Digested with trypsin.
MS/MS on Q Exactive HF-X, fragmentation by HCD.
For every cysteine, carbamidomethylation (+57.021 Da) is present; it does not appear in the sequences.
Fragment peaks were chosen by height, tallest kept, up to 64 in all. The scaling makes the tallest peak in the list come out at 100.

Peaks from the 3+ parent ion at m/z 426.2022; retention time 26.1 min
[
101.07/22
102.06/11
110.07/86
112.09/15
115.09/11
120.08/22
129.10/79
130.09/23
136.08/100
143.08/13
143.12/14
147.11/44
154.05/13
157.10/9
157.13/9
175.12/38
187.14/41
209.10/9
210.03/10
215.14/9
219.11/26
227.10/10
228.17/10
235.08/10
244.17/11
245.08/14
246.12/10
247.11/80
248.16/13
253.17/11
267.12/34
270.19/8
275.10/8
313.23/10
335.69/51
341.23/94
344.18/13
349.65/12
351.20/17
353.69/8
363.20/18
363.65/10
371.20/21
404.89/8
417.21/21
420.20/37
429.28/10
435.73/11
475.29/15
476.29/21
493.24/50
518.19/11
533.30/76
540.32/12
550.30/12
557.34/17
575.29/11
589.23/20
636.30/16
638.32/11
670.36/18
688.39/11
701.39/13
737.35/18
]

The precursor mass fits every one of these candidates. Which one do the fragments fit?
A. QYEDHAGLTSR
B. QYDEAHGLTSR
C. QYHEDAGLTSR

B, which is QYDEAHGLTSR. b and y ions that find a matching peak: 6 for A, 9 for B and 5 for C.

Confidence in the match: 99%
Interpreted peaks: 101.07 -> a1 | 102.06 -> E immonium | 110.07 -> H immonium | 112.09 -> R-NH3 immonium | 136.08 -> Y immonium | 175.12 -> y1 | 187.14 -> internal LT-CO | 209.10 -> internal AH | 215.14 -> internal LT | 245.08 -> internal DE | 275.10 -> b2-NH3 | 335.69 -> y6(2+) | 363.20 -> y3 | 363.65 -> b6-H2O(2+) | 371.20 -> y7(2+) | 420.20 -> precursor-H2O(3+) | 435.73 -> y8(2+) | 476.29 -> y4 | 493.24 -> y9(2+) | 518.19 -> b4-H2O | 533.30 -> y5 | 589.23 -> b5-H2O | 670.36 -> y6